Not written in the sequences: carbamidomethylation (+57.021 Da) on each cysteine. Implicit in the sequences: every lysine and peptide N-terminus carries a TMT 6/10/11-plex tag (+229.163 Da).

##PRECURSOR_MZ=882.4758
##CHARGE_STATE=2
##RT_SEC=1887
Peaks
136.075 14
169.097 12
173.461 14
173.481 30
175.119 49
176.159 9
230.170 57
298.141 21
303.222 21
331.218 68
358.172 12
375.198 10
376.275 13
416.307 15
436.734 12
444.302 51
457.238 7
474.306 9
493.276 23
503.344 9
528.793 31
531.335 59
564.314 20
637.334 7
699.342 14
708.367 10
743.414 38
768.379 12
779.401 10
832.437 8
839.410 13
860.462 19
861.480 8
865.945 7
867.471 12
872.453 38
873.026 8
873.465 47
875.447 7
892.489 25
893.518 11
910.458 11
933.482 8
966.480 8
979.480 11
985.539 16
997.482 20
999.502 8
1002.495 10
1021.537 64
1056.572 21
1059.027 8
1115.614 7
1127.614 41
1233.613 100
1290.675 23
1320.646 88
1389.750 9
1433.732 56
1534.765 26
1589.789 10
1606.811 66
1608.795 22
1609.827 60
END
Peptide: TISPDELAAYVAER, 99%
Modifications: only the fixed ones
Formula: C75[13C]4H127N18[15N]O26
Bond coverage: 11 of 13
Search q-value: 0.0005
Protein: Peptidase S8/S53 domain-containing protein (CHLRE_16g685250v5, A0A2K3CUS3)
Protein positions: 381-394
Protein's organism: Chlamydomonas reinhardtii
Neutral mass: 1762.937 Da
Fragment annotation:
- y11+, 1233.613
- y12+, 1320.646
- b1+, 331.218
- y9+, 1021.537
- b3+, 531.335
- cleaved tag, 230.170
- y13+, 1433.732
- b2+, 444.302
- y1+, 175.119
- precursor-H2O++, 873.465
- b9+, 1127.614
- b5+, 743.414
- b6+, 872.453
- y8+, 892.489
- b10+, 1290.675
- a1+, 303.222
- b8+, 1056.572
- b7+, 985.539
- a2+, 416.307
- Imm-Y, 136.075
- y3-NH3+, 358.172
- y7+, 779.401
- y3+, 375.198
- y6+, 708.367
- b11+, 1389.750
- a3+, 503.344
- y5+, 637.334
- y4-NH3+, 457.238

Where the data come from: Sample species: Chlamydomonas reinhardtii. Recorded for this sample: material: extracellular vesicles from culture medium. Enzyme: trypsin. Mass spectrometer Orbitrap Fusion, fragmentation HCD.